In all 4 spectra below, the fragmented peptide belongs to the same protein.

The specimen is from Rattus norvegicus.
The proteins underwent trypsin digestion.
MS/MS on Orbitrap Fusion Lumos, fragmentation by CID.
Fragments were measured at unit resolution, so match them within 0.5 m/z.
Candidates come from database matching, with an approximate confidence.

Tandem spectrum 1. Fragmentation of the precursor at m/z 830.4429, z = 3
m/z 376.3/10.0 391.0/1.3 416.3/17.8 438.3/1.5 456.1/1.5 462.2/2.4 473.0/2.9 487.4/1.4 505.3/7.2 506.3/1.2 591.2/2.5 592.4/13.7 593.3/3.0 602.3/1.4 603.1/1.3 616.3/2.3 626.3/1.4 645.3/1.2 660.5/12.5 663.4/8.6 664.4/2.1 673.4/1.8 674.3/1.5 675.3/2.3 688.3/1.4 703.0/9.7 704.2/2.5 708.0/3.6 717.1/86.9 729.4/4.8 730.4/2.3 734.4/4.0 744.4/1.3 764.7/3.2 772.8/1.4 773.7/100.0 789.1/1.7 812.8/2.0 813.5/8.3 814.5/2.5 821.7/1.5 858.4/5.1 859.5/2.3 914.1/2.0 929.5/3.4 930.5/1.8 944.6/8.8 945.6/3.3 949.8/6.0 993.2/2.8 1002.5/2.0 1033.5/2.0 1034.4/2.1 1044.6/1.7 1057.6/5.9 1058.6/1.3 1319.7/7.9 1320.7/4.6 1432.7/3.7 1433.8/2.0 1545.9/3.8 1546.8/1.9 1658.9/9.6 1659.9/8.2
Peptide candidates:
#1 [TMT6plex]-EGSILEADC[Carbamidomethyl]DILIPAASEK[TMT6plex] (high, 99%)
Explained peaks: 376.3 = y(1) | 416.3 = b(2) or y(6)++ | 473.0 = y(7)++ | 505.3 = y(2) | 506.3 = y(2) M+1 | 592.4 = y(3) | 593.3 = y(3) M+1 | 616.3 = b(4) | 660.5 = b(10)++ | 663.4 = y(4) | 664.4 = y(4) M+1 | 708.0 = b(11)-H2O++ | 717.1 = b(11)++ | 729.4 = b(5) | 730.4 = b(5) M+1 | 734.4 = y(5) | 773.7 = b(12)++ | 813.5 = y(6)-H2O | 858.4 = b(6) | 859.5 = b(6) M+1 | 929.5 = b(7) | 930.5 = b(7) M+1 | 944.6 = y(7) | 945.6 = y(7) M+1 | 949.8 = b(16)++ | 993.2 = b(17)++ | 1044.6 = b(8) | 1319.7 = b(10) | 1320.7 = b(10) M+1 | 1432.7 = b(11) | 1433.8 = b(11) M+1 | 1545.9 = b(12) | 1546.8 = b(12) M+1 | 1658.9 = b(13) | 1659.9 = b(13) M+1

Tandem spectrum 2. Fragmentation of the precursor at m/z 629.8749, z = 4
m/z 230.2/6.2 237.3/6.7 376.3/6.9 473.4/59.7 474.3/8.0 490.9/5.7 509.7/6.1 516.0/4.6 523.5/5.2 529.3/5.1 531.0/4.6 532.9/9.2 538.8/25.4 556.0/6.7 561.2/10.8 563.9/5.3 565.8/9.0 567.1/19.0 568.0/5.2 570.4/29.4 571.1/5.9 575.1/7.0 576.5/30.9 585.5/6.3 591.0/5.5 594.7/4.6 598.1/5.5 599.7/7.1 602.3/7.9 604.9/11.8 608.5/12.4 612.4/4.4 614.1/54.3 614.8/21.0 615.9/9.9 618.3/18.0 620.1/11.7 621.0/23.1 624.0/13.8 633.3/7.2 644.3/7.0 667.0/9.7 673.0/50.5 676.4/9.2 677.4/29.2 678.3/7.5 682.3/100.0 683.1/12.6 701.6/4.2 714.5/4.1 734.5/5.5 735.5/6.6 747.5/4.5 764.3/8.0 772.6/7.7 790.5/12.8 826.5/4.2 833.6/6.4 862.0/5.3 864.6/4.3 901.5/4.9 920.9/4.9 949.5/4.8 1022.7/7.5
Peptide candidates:
#1 [TMT6plex]-LEDFK[TMT6plex]LQHGSILGFPK[TMT6plex] (high, 99%)
Explained peaks: 376.3 = y(1) | 473.4 = y(2) | 474.3 = y(2) M+1 | 538.8 = b(10)+++ | 576.5 = b(11)+++ | 614.1 = b(12)+++ | 620.1 = y(3) | 667.0 = b(7)++ | 677.4 = y(4) | 678.3 = y(4) M+1 | 682.3 = b(14)+++ | 734.5 = b(4) | 735.5 = b(8)++ | 790.5 = y(5) | 1022.7 = b(14)++

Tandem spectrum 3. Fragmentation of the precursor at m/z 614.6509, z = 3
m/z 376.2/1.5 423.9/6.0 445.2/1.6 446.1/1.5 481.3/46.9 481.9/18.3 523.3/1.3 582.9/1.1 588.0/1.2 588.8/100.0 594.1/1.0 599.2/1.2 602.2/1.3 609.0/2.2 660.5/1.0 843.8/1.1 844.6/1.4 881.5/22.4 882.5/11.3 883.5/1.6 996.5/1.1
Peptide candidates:
#1 [TMT6plex]-TDREDDPNFFK[TMT6plex] (high, 99%)
Explained peaks: 423.9 = b(5)++ | 481.3 = b(6)++ | 609.0 = parent-H2O+++ | 881.5 = y(5) | 882.5 = y(5) M+1 | 996.5 = y(6)

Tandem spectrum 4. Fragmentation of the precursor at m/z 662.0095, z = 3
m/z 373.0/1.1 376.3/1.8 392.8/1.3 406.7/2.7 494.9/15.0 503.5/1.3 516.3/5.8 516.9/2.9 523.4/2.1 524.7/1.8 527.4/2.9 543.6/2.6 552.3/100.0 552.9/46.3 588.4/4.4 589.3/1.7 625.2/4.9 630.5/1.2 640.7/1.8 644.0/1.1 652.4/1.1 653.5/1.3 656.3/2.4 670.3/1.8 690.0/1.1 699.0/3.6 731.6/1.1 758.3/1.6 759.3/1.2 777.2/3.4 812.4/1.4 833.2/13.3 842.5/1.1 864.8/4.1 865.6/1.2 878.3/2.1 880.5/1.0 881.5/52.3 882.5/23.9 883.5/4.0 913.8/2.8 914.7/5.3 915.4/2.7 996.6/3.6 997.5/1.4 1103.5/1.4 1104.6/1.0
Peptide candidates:
#1 [TMT6plex]-AATDREDDPNFFK[TMT6plex] (high, 99%)
Explained peaks: 494.9 = b(7)++ | 523.4 = y(2) | 552.3 = b(8)++ | 588.4 = b(4) | 589.3 = b(4) M+1 | 699.0 = y(9)++ | 881.5 = y(5) | 882.5 = y(5) M+1 | 996.6 = y(6) | 997.5 = y(6) M+1 | 1103.5 = b(8) | 1104.6 = b(8) M+1

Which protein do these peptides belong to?
Glutamate dehydrogenase 1, mitochondrial (Glud1, P10860).

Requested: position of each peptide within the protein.
AATDREDDPNFFK (56-68), TDREDDPNFFK (58-68), LEDFKLQHGSILGFPK (348-363), EGSILEADCDILIPAASEK (368-386).

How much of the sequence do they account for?
Covered residues: 48/558 (9%).